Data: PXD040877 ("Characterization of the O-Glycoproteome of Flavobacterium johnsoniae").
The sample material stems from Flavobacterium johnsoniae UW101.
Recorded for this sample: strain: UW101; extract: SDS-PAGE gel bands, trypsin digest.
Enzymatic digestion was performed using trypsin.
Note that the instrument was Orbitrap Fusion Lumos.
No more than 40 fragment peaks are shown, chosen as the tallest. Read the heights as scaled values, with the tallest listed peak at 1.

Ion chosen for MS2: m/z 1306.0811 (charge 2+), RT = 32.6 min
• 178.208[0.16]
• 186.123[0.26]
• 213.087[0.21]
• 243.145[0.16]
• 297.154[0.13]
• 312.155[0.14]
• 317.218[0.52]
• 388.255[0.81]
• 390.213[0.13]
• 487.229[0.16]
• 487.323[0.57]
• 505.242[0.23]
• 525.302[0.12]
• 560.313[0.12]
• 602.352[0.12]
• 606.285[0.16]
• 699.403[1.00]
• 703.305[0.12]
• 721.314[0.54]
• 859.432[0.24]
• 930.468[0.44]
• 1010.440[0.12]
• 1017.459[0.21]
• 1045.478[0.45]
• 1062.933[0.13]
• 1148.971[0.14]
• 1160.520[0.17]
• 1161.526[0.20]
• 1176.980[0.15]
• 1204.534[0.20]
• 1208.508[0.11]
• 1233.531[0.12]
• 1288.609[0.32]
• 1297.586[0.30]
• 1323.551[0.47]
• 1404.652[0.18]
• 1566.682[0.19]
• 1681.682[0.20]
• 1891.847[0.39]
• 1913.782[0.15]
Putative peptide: FGGKDTDGD[Dehydrated]GIYDKDDAC[Carbamidomethyl]PDVAGLK
Confidence: 65%
Alternative assignments: FGGKDTDGDGIYD[Dehydrated]KDDAC[Carbamidomethyl]PDVAGLK, 15%; something else, 20%
Fragment ions (first sequence):
- internal GK, 186.12
- internal PD, 213.09
- internal GGK, 243.15
- internal PDV, 312.16
- y3+, 317.22
- y4+, 388.26
- b4+, 390.21
- b5-H2O+, 487.23
- y5+, 487.32
- b5+, 505.24
- y6+, 602.35
- b6+, 606.29
- y7+, 699.40
- b7-H2O+, 703.31
- b7+, 721.31
- y8+, 859.43
- y9+, 930.47
- a11+, 1017.46
- b11+, 1045.48
- b20++, 1062.93
- y11+, 1160.52
- y11+ M+1, 1161.53
- b12+, 1208.51
- y12+, 1288.61
- p-NH3++, 1297.59
- b13+, 1323.55
- b15+, 1566.68
- b16+, 1681.68